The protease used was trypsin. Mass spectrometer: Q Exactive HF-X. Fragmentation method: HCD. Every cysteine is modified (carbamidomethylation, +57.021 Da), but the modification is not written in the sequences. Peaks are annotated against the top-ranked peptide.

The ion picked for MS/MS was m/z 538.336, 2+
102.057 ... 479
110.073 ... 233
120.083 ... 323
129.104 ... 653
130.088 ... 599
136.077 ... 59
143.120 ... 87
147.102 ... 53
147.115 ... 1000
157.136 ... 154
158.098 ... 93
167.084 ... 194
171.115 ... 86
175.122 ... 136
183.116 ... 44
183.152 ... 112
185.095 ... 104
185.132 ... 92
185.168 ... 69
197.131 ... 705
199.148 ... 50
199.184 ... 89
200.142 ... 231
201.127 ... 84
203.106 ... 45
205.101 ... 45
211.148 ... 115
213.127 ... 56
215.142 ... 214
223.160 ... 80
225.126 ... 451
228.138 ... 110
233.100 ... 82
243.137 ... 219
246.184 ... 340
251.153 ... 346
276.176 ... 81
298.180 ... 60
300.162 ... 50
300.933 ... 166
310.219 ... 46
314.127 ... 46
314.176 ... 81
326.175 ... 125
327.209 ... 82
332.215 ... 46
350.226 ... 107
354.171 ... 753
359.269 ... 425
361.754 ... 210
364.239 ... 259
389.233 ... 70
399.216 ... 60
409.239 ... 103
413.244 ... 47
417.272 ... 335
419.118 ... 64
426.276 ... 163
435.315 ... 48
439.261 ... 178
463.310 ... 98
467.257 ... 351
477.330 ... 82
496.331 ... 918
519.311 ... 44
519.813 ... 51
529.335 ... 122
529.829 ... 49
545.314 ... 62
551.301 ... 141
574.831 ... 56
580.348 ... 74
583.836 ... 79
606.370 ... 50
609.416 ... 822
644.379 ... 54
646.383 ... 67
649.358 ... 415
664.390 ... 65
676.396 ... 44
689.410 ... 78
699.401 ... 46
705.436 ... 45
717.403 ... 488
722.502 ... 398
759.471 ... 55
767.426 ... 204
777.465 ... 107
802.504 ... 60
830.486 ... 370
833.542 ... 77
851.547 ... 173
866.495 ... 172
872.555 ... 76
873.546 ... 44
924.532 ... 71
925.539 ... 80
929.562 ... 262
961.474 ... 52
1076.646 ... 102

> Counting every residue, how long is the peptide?
Residues: 9.

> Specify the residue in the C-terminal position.
Lysine [K].

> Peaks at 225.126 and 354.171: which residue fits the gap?
Peak-to-peak difference 129.045; matches glutamate (E), residue mass 129.043.

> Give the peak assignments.
147.115 y1 | 246.184 y2 | 359.269 y3 | 496.331 y4 | 609.416 y5 | 722.502 y6 | 361.754 y6^2+ | 851.547 y7 | 426.276 y7^2+ | 225.126 b2 | 354.171 b3 | 467.257 b4 | 580.348 b5 | 717.403 b6 | 830.486 b7 | 929.562 b8 | 129.104 y1-H2O | 130.088 y1-NH3 | 833.542 y7-H2O | 417.272 y7-H2O^2+ | 197.131 a2 | 326.175 a3 | 439.261 a4 | 689.410 a6 | 529.335 parent-H2O^2+ | 215.142 internal-LE-CO | 223.160 internal-LH-CO | 243.137 internal-LE | 251.153 internal-LH | 350.226 internal-HLV | 364.239 internal-LLH | 463.310 internal-LHLV | 102.057 immonium E | 110.073 immonium H

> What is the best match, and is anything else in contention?
#1 (-17.03)-QLELLHLVK (confidence 99%)

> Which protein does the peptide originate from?
Hydrolase (CNY62_09670, A0A291KI02, Brochothrix thermosphacta), residues 270 to 278 (shared; other genes: 1).

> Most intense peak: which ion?
Peak at m/z 147.115, assigned y1: the last residue (K), charge 1+.